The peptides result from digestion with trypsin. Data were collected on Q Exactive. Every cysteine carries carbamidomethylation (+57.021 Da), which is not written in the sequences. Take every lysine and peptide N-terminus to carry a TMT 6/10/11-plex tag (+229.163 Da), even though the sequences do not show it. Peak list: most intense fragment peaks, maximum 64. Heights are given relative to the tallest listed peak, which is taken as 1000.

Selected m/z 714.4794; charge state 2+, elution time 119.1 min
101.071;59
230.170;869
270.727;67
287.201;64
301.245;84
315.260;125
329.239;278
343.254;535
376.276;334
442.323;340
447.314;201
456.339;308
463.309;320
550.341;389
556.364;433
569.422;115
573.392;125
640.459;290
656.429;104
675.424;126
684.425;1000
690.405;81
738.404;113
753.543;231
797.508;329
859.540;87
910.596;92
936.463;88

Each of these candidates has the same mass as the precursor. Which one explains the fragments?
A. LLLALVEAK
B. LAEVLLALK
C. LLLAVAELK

Candidate A, LLLALVEAK. Matches (b and y ions) = 9 for A, 2 for B and 6 for C.

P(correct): 99%
Annotated peaks:
m/z 230.17: tag ion
m/z 315.26: a1
m/z 343.25: b1
m/z 376.28: y1
m/z 447.31: y2
m/z 456.34: b2
m/z 569.42: b3
m/z 640.46: b4
m/z 675.42: y4
m/z 753.54: b5
m/z 859.54: y6
Probable co-eluting peptide: VINQILTEM[Oxidation]DGMSSK (3+, m/z 714.05): b2 442.32, y2 463.31, y3 550.34, b3 556.36, b4 684.43, y5 738.40, b5 797.51, b6 910.60